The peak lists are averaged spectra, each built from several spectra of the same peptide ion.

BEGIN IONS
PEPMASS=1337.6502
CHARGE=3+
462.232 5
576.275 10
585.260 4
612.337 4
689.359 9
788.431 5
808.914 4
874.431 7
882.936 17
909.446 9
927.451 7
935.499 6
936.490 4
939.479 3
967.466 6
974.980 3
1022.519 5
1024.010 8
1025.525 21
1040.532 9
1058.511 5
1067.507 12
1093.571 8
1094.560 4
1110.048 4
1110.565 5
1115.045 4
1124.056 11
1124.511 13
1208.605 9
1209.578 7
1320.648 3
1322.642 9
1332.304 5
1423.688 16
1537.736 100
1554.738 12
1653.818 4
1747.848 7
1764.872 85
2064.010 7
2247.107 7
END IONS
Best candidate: EAPEGTVKDIKEQEVYMGEIPLMTDNGTFVINGTER - 90%
PTMs: none | Calculated monoisotopic mass: 4009.9289 Da | Organism: Escherichia coli | Stretches of unproven order: E1-T6, V7-D9, K11-V15, Y16-M17, G18-E19, P21-M23, D25-N26, G27-T28, G33-R36
Fragment matches: {"y4": 462.232, "y5": 576.275, "y6": 689.359, "y7": 788.431, "y8": 935.499, "y10": 1093.571, "y12": 1322.642, "y13": 1423.688, "y16": 1764.872, "y16²⁺": 882.936, "y17²⁺": 939.479, "y19": 2064.010, "b6": 585.260, "b9": 927.451, "b10": 1040.532, "b15": 1653.818, "b19²⁺": 1067.507, "b20": 2247.107, "b20²⁺": 1124.056, "y16-NH3": 1747.848, "y16-NH3²⁺": 874.431, "y19-NH3²⁺": 1024.010, "b9-H2O": 909.446, "b10-H2O": 1022.519, "b14-NH3": 1537.736, "b19-H2O²⁺": 1058.511, "b20-H2O²⁺": 1115.045, "int. PEGTVK": 612.337, "y8 13C": 936.490, "y10 13C": 1094.560}

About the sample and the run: Species sampled: Escherichia coli. Spectra were acquired by HCD fragmentation.